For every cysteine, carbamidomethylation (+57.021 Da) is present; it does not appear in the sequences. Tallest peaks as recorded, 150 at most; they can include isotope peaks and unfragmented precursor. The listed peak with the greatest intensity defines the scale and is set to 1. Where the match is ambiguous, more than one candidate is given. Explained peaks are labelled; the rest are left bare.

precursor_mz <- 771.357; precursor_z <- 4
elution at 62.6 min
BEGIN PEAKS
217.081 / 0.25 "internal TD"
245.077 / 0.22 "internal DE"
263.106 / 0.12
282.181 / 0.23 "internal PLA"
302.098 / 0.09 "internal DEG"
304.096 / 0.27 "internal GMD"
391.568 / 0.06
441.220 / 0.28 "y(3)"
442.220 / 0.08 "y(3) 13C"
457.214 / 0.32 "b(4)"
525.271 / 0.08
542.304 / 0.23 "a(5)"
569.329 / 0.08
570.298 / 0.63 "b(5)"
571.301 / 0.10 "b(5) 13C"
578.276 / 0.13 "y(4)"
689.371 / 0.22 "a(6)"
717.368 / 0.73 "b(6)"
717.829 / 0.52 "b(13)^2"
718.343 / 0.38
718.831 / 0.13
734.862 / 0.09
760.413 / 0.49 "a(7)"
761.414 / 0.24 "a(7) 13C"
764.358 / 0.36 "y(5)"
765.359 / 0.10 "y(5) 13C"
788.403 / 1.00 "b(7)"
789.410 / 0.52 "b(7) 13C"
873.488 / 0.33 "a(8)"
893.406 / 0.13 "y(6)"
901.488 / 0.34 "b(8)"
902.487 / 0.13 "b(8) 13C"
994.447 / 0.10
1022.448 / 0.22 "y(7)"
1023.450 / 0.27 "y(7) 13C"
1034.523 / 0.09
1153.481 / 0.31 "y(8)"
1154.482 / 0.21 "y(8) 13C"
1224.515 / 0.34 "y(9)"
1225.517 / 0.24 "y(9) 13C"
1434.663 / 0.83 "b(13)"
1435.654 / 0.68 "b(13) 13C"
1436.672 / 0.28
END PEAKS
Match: RGENLFAITDEGMDVPLAMEEWHHER
P(correct): 99%
Mods: none
Molecular formula: C133H200N38O43S2
Calculated monoisotopic mass: 3081.4073 Da
Bond coverage: 13 of 25
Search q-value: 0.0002
From protein: Peptidase inhibitor 16 (PI16, Q6UXB8)
Location: 85-110
Protein's organism: Homo sapiens
Order taken from the database: R1-N4, T9-M13, D14-L17, H24-R26

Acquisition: Source species: Homo sapiens. Conditions of this sample: material: skin, forearm (sun-exposed); extract: cellular fraction (NaCl/CHAPS). Cleavage enzyme: trypsin. Measured on LTQ Orbitrap Velos.